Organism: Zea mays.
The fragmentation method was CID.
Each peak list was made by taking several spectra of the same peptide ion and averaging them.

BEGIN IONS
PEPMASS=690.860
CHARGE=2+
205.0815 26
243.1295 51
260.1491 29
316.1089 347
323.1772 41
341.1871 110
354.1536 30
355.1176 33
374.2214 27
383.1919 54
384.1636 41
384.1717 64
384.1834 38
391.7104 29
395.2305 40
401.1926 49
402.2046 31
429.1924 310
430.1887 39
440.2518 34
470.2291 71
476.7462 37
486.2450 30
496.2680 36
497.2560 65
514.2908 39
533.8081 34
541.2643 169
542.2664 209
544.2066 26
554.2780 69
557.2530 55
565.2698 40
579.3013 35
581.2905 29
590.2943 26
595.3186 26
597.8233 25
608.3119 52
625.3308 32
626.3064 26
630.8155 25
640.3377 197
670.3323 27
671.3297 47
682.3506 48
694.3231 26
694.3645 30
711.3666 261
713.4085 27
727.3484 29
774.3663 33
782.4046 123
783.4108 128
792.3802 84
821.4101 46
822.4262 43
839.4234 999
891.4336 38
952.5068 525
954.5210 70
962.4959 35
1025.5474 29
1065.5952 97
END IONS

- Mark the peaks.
  341.1871 y3 +HGK, 470.2291 y4 +E, 541.2643 y5 +A, 640.3377 y6 +V, 711.3666 y7 +A, 782.4046 y8 +A, 391.7104 y8++, 839.4234 y9 +G, 952.5068 y10 +L, 1065.5952 y11 +L, 597.8233 y12++ +E, 316.1089 b3 +GEE, 429.1924 b4 +L, 542.2664 b5 +L, 670.3323 b7 +GA, 323.1772 y3-H2O, 383.1919 y8-NH3++, 821.4101 y9-H2O, 581.2905 b6-H2O, 822.4262 b9-H2O, 401.1926 a4, 243.1295 EL internal, 430.1887 b4 13C

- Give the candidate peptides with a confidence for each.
  GEELLGAAVAEHGK
Assignment confidence: 99%
Not ruled out: none close

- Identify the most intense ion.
  m/z 839.4234 is identified as y9, representing the last 9 residues (GAAVAEHGK), charge 1+.